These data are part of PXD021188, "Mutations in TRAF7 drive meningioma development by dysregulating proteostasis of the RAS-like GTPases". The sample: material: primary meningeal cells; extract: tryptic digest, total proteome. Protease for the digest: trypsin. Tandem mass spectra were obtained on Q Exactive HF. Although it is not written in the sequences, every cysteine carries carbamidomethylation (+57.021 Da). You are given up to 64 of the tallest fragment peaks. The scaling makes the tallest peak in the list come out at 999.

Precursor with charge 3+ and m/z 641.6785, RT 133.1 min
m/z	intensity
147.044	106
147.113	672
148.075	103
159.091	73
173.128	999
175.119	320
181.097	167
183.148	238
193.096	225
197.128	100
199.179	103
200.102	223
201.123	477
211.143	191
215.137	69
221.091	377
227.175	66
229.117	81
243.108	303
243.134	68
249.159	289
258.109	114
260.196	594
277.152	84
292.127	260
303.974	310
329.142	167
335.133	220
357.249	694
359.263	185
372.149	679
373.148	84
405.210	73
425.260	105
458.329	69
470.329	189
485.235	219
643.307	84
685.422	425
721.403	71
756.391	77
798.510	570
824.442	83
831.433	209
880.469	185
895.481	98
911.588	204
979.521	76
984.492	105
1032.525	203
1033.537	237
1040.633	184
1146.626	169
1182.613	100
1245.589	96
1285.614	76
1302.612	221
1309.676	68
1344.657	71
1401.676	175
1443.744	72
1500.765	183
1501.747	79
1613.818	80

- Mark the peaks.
  - y1, 147.113
- y2, 260.196
- b2, 221.091
- a2, 193.096
- b3, 335.133
- y3, 359.263
- y15++, 880.469
- y12++, 721.403
- y4, 458.329

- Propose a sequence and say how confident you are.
  YGNFDILRDELEVVLK - 99%

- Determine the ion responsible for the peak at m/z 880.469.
  The m/z 880.469 peak is y15++, meaning the last 15 residues (GNFDILRDELEVVLK), charge 2+.